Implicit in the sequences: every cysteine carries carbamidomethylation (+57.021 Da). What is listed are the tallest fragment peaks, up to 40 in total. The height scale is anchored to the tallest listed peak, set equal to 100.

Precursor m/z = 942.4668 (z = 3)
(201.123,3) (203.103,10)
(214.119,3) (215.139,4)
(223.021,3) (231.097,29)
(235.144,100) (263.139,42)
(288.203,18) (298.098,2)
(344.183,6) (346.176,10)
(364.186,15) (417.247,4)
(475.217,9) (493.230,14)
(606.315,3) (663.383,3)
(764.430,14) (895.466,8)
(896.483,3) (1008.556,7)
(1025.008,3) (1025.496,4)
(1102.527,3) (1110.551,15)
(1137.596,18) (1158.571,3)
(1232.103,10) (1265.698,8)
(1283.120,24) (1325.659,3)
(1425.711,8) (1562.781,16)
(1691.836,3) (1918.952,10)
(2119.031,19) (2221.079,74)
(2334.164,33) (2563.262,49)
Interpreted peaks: int VT at 201.123, int TE-28 at 203.103, int IT at 215.139, int TE at 231.097, a_2 at 235.144, b_2 at 263.139, y_2 at 288.203, int HC at 298.098, int TEI at 344.183, b_3-18 at 346.176, b_3 at 364.186, y_3 at 417.247, b_4-18 at 475.217, b_4 at 493.230, b_5 at 606.315, y_5 at 663.383, y_6 at 764.430, y_7 at 895.466, y_8 at 1008.556, y_18^2 at 1110.551, y_9 at 1137.596, y_19-17^2 at 1158.571, y_10 at 1265.698, y_11 at 1425.711, y_12 at 1562.781, y_13 at 1691.836, y_15 at 1918.952, y_17 at 2119.031, y_21 at 2563.262
Proposed sequence: YVTEITAENLEHCKELMTFVELR, probability 99%
Modified residues: only the fixed ones
Elemental formula: C124H197N31O40S2
Intensity explained: 73%
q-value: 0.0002
Protein match: Uncharacterized protein (NVIE_028100, A0A060HPL9)
Organism: Nitrososphaera viennensis

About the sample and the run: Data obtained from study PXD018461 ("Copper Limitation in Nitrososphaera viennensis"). Material from Nitrososphaera viennensis EN76 was analysed. Experimental condition: strain: EN76; material: cells; treatment: copper limitation (TETA chelator); time: 13 days; extract: TRIzol protein extract. Protein cleavage by trypsin. The instrument used was Q Exactive Plus. These are deconvoluted peaks, so an ion of higher charge, the precursor included, can appear at its 1+ m/z.